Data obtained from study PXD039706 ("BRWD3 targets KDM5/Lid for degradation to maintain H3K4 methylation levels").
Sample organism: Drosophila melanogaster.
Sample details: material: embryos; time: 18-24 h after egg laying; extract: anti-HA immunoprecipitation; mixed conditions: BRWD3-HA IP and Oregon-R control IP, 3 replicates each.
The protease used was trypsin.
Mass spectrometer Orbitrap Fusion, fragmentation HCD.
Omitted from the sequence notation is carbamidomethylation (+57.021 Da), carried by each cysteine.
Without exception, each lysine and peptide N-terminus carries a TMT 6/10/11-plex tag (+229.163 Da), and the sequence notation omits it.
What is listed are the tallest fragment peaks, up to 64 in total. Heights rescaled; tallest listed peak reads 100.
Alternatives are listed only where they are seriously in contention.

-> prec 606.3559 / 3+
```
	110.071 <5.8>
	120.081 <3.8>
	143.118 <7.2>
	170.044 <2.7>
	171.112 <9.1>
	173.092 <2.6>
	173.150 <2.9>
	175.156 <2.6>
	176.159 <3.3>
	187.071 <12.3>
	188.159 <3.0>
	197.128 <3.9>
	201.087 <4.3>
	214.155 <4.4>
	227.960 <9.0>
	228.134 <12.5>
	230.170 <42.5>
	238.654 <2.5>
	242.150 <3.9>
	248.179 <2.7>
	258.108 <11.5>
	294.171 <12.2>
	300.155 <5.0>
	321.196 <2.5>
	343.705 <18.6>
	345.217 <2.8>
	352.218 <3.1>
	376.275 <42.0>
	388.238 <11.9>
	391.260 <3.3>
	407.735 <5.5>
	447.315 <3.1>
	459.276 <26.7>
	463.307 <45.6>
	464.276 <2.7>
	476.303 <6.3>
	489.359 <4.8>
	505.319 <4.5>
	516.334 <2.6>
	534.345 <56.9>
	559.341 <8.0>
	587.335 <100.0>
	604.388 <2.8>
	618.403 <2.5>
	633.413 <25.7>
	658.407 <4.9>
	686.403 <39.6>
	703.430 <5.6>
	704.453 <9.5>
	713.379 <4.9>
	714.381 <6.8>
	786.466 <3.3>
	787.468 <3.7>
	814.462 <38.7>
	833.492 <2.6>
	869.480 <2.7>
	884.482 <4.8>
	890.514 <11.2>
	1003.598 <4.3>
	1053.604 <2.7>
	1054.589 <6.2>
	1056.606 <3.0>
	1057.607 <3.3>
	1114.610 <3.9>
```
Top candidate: SAAQVQIGEAVASK
Estimated confidence: high, 99%
Other candidates: none
Modified residues: only the fixed ones | Mass error: -0.1 ppm | Share of listed intensity explained: 77% | Bonds covered: 12 of 13 | Protein: Glycine--tRNA ligase (GlyRS, Q9VUK8) | Protein positions: 418-431 | Species: Drosophila melanogaster | Precursor neutral mass: 1816.046 Da
Matched peaks: 587.335: b4, 534.345: y3, 463.307: y2, 230.170: cleaved tag, 376.275: y1, 686.403: b5, 814.462: b6, 459.276: b3, 633.413: y4, 228.134: int QV, 187.071: int GE, 388.238: b2, 258.108: int GEA, 890.514: y7, 704.453: y5, 171.112: int IG, 559.341: a4, 143.118: int IG-CO, 300.155: int IGE, 658.407: a5, 214.155: int QI-CO, 201.087: int EA, 1003.598: y8, 242.150: int QI, 786.466: a6, 833.492: y6, 173.092: int EA-CO, 516.334: y3-H2O